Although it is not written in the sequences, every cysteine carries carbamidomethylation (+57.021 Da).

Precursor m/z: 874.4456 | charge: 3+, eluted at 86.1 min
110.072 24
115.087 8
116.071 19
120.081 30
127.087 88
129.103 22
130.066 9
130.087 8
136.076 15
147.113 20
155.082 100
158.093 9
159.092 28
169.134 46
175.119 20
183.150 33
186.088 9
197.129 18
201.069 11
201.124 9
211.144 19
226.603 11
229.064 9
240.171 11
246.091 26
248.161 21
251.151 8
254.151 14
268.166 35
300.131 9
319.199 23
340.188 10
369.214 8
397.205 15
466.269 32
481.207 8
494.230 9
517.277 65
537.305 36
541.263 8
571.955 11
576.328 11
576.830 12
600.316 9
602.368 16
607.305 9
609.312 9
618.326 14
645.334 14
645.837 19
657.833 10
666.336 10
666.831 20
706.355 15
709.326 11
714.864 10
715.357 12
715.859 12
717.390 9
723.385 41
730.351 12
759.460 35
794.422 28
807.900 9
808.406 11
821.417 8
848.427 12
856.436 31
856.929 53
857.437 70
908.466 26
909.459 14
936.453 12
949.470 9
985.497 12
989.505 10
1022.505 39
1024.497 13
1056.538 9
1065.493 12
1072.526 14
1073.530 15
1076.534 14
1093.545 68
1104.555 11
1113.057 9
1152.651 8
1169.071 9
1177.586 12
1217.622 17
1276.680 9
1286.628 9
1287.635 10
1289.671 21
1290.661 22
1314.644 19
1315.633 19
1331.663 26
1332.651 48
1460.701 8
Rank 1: GPLENLLDHLDN(deam)PVANNAWAFATK - 0.60 or GPLENLLDHLDNPVANNAWAFATK isolated at M+1 - 0.35
The 1 Da shift has two readings: isotope or deamidation.
Protein match: Chlorophyll a-b binding protein 3, chloroplastic (LHCB3, Q9S7M0) | Location: 237-260 | Protein's organism: Arabidopsis thaliana | Observed mass: 2620.315 Da
Marked peaks, assuming the first:
110.072 imm H
116.071 y2-NH3++
120.081 imm F
127.087 a2
129.103 y1-H2O
130.087 y1-NH3
147.113 y1
155.082 b2
158.093 AN-CO internal
159.092 imm W
169.134 PV-CO internal
183.150 PL-CO internal
186.088 AN internal
197.129 PV internal
211.144 PL internal
240.171 a3
248.161 y2
251.151 HL internal
268.166 b3
300.131 ANN internal
319.199 y3
340.188 PLE internal
369.214 a4
397.205 b4
466.269 y4
481.207 DHLD internal
494.230 b5-NH3
537.305 y5
600.316 b11-H2O++
607.305 b6-NH3
609.312 b11++
645.334 y12++
645.837 y12++ isotope
666.831 b12++
706.355 y6-NH3
715.357 b13++
715.859 b13++ isotope
723.385 y6
794.422 y7
807.900 y15-H2O++
808.406 y15-H2O++ isotope
848.427 b16-H2O++
857.437 b16++
908.466 y8
989.505 b9
1022.505 y9
1093.545 y10
1104.555 y20-NH3++
1113.057 y20++
1169.071 y21-NH3++
1177.586 y21++
1217.622 b11
1289.671 y12
1314.644 b12-H2O
1315.633 b12-NH3
1332.651 b12

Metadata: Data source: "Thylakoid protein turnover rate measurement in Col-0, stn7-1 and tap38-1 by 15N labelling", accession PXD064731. The sample was taken from Arabidopsis thaliana. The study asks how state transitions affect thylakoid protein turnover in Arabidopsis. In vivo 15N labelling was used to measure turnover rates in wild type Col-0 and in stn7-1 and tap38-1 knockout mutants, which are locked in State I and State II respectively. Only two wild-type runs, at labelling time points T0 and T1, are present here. Protease used: trypsin. Recorded with HCD fragmentation (instrument: Orbitrap Exploris 240).